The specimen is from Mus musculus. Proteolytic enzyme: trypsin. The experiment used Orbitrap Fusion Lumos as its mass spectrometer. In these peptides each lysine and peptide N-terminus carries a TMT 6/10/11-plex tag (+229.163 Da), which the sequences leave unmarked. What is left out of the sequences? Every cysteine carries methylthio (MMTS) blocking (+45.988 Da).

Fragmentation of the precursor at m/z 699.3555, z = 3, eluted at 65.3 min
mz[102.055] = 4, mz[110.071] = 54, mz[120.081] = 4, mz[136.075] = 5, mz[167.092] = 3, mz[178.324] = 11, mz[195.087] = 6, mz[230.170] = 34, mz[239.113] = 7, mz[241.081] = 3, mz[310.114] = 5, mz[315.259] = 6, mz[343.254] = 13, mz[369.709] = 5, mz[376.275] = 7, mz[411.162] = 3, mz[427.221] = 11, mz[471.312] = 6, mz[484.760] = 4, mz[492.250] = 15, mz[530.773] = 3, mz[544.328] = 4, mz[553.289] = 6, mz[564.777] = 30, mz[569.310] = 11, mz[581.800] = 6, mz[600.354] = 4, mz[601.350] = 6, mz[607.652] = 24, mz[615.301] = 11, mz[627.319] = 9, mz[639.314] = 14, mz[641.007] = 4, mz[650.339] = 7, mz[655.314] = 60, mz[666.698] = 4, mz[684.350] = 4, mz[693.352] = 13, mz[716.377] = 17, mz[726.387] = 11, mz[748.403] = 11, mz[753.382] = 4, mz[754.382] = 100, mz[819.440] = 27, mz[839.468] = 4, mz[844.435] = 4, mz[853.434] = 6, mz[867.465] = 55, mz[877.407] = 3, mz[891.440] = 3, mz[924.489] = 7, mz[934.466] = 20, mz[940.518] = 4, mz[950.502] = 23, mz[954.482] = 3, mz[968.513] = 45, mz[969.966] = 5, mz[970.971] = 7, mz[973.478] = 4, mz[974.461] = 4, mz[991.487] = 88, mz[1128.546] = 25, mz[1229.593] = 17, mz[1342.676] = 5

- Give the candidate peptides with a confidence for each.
  ICYVITHGDAKDQE [secure]

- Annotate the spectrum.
  y4 (748.403) | y5 (819.440) | y6 (934.466) | y7 (991.487) | y8 (1128.546) | y8++ (564.777) | y9 (1229.593) | y9++ (615.301) | y10 (1342.676) | y13++ (877.407) | b1 (343.254) | b2 (492.250) | b3 (655.314) | b4 (754.382) | b5 (867.465) | b6 (968.513) | b7++ (553.289) | b8++ (581.800) | b9++ (639.314) | y7-H2O (973.478) | y7-NH3 (974.461) | b6-H2O (950.502) | a1 (315.259) | a3 (627.319) | a4 (726.387) | a5 (839.468) | a6 (940.518) | p-H2O+++ (693.352) | internal HG-CO (167.092) | internal HG (195.087) | internal TH (239.113) | internal HGD (310.114) | internal THGD (411.162) | internal DAK (544.328) | internal KDQ (601.350) | imm. E (102.055) | imm. H (110.071) | imm. Y (136.075) | cleaved tag (230.170)